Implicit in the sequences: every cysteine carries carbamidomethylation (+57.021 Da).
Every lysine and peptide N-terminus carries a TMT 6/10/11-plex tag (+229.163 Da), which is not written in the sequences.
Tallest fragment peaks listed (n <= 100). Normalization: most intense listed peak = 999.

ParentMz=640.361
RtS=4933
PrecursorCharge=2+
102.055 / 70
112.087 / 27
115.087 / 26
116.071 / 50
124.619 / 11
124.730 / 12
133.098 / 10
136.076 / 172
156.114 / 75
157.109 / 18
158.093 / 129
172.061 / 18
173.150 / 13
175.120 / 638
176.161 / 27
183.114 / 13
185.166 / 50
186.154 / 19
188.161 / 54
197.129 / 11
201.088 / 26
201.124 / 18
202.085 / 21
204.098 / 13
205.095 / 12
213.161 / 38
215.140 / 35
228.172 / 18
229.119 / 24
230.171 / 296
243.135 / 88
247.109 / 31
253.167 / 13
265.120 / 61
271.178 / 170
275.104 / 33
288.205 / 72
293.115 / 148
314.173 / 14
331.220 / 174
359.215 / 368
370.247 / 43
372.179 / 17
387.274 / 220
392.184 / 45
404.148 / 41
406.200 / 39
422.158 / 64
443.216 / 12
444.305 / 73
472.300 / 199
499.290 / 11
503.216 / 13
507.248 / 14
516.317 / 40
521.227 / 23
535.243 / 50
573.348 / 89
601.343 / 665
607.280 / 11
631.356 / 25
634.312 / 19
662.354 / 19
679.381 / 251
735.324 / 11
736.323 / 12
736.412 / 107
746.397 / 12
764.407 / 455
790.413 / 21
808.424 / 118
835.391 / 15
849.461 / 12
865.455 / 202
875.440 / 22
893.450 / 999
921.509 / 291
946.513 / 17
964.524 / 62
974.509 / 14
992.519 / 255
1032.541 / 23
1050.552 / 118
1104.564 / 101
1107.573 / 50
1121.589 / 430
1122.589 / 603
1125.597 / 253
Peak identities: 893.450 b5, 601.343 b3, 175.120 y1, 764.407 b4, 359.215 b1, 230.171 intact tag, 921.509 y7, 992.519 b6, 679.381 y5, 387.274 y3, 865.455 a5, 472.300 b2, 331.220 a1, 136.076 Y immonium, 271.178 y2-17, 293.115 int EY, 158.093 y1-17, 808.424 y6, 736.412 a4, 573.348 a3, 243.135 int IE, 444.305 a2, 288.205 y2, 102.055 E immonium, 422.158 int EYE, 964.524 a6, 265.120 int EY-28, 185.166 int VL-28, 535.243 int IEYE, 392.184 int YEV, 370.247 y3-17, 404.148 int EYE-18, 516.317 y4, 406.200 int IEY, 213.161 int VL, 215.140 int IE-28, 275.104 int EY-18, 112.087 R-17 immonium, 631.356 precursor-18^2, 229.119 int EV, 521.227 int EYEV, 875.440 b5-18, 790.413 y6-18, 662.354 y5-17, 157.109 y1-18, 201.124 int EV-28, 974.509 b6-18, 746.397 b4-18, 499.290 y4-17
First choice: EIEYEVLR (confidence 99%)
Modified residues: only the fixed ones
Calculated mass: 1278.7023 Da
Intensity explained: 76%
Protein: Carbamoyl phosphate synthase large chain (carB, B8FT10)
Residues: 221-228
Species: Desulfitobacterium hafniense
Neutral mass: 1278.707 Da
Residues the ladder does not order: none

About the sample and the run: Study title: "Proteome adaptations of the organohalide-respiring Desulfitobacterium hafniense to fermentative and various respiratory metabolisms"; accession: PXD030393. The sample was taken from Desulfitobacterium hafniense DCB-2. Conditions of this sample: strain: DCB-2; material: cells; extract: OFF-Gel peptide fraction; fraction: 01. Proteins were digested with trypsin. Spectra were recorded on Orbitrap Fusion Lumos using HCD fragmentation.